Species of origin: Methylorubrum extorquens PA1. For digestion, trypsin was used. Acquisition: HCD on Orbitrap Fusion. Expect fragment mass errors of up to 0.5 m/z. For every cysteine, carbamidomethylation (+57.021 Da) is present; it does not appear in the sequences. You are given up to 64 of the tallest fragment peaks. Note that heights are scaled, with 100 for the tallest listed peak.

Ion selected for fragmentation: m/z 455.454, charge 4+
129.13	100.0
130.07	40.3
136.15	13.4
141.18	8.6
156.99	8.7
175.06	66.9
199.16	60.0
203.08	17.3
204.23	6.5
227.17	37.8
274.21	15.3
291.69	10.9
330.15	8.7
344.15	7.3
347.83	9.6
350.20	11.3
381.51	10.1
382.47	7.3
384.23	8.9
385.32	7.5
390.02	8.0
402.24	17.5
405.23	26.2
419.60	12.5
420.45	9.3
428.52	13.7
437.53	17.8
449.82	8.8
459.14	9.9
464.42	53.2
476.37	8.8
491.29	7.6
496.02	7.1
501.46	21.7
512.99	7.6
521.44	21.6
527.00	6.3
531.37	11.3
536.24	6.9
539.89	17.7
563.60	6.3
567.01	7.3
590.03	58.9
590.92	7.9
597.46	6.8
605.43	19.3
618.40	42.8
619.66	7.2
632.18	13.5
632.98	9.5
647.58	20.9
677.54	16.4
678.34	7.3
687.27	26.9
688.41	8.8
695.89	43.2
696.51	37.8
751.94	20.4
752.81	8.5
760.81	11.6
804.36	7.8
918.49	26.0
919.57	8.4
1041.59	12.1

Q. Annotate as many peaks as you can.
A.
476.37,y5
428.52,y8²⁺ +ESY
1041.59,y10 +GE
521.44,y10²⁺
590.03,y11²⁺ +H
647.58,y12²⁺ +D
695.89,y13²⁺ +P
464.42,y13³⁺
760.81,y14²⁺ +E
563.60,y16³⁺ +AP
203.08,b2 +MA
491.29,b13³⁺
129.13,y1-H2O
274.21,y3-NH3
330.15,y4-H2O
175.06,a2
136.15,imm(Y)

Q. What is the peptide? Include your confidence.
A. MAPEPDHGEESYKGSGK
Certainty: high

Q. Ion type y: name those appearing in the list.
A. y5, y8, y10, y11, y12, y13, y14 and y16.

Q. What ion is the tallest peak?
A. The signal at m/z 129.13 is annotated y1-H2O: the last residue (K), charge 1+ after loss of water.

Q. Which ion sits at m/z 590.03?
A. The ion observed at m/z 590.03 is y11²⁺. It represents the last 11 residues (HGEESYKGSGK), charge 2+.

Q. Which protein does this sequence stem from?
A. SDR family oxidoreductase (KEC54_23560, A0AAX3WCW7), residues 27 to 43 (other genes whose proteins hold it: 1).